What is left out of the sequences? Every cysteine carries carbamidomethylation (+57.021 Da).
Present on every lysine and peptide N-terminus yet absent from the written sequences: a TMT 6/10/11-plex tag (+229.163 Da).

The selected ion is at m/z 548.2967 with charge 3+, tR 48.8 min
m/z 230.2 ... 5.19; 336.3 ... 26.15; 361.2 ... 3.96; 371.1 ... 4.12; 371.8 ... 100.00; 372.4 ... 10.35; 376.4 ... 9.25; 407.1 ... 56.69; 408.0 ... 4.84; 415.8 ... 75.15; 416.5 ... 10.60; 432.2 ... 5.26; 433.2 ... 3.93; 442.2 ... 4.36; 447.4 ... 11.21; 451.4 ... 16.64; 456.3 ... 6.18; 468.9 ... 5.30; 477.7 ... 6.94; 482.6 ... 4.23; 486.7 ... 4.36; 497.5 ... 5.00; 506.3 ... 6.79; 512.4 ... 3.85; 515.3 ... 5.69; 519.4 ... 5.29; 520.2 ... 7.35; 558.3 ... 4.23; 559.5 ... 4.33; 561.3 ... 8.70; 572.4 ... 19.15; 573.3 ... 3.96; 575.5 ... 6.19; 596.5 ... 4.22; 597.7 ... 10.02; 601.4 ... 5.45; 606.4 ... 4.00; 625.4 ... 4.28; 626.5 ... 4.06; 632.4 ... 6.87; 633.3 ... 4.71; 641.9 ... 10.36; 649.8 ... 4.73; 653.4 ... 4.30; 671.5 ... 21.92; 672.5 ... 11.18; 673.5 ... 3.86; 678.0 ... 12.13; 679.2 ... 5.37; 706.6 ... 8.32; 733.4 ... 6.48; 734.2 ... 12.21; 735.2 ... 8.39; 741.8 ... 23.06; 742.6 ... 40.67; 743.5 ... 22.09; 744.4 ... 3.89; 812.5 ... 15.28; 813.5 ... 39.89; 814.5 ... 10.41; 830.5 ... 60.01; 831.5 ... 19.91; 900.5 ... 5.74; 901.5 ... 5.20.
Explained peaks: y2 361.2, y4 561.3, y5 632.4, y6 733.4, y7 830.5, y7^2 415.8, y8^2 451.4, b2 372.4, b4 572.4, b5 671.5, b5^2 336.3, b6 742.6, b6^2 371.8, b7 813.5, b7^2 407.1, b11^2 606.4, b12^2 641.9, y7-18 812.5, b11-18^2 597.7, b4 M+1 573.3, b5 M+1 672.5, b6 M+1 743.5, b7 M+1 814.5, y7 M+1 831.5
Proposed peptide: AAEAVAAPTAEAWR (0.99)
Mods: only the fixed ones | Formula: C70[13C]4H116N19[15N]O22 | Calculated mass: 1641.8678 Da | Cleavages seen: 10 of 13 | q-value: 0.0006

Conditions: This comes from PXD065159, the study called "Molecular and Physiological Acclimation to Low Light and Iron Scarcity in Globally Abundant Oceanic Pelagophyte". organism=Pelagomonas calceolata. The sample: strain: CCMP1756; material: cells; medium: Aquil synthetic seawater; mixed conditions: iron replete, deplete and resupply at high and low light, day and night, plus pooled reference; fraction: 4. Digestion was done with trypsin. Acquired on LTQ Orbitrap Velos with CID. Low-resolution MS/MS; allow 0.5 m/z on fragment masses.